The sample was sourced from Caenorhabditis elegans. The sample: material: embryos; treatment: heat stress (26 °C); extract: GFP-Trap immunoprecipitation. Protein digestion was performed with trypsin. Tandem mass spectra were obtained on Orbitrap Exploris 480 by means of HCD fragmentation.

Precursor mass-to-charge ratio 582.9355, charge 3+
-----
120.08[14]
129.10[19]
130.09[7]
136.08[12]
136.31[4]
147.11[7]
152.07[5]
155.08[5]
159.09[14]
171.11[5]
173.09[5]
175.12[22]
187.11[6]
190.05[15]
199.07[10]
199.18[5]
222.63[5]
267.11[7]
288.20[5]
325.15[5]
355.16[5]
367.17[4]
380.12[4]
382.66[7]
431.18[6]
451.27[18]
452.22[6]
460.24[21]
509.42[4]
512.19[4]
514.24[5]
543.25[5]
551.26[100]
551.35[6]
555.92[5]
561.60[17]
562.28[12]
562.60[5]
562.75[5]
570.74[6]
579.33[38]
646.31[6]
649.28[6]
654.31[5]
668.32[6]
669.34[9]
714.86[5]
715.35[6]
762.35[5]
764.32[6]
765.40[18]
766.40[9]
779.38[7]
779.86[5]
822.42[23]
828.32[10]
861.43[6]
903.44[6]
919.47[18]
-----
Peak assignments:
136.08,immonium Y
159.09,immonium W
175.12,y(1)
190.05,b(1)
288.20,y(2)
451.27,y(3)
460.24,y(7)^2+
561.60,prec-CH4SO^3+
579.33,y(4)
646.31,y(10)^2+
714.86,y(11)^2+
764.32,b(6)-CH4SO
765.40,y(5)
779.38,y(12)^2+
822.42,y(6)
828.32,b(6)
919.47,y(7)
Interpretation: [+42.0106]-M[+15.9949]EHEKDPGWQYLR
Reliability: confident, 99%
Runners-up: none
PTMs: acetylation on the N-terminus and oxidation on M1
Chemical formula: C77H111N21O24S
Mass error: +0.9 ppm
Cleavages seen: 10 of 12
From protein: Myosin-4 (unc-54, P02566)
Neutral mass: 1745.785 Da
Residues whose order the peaks leave open: E4-D6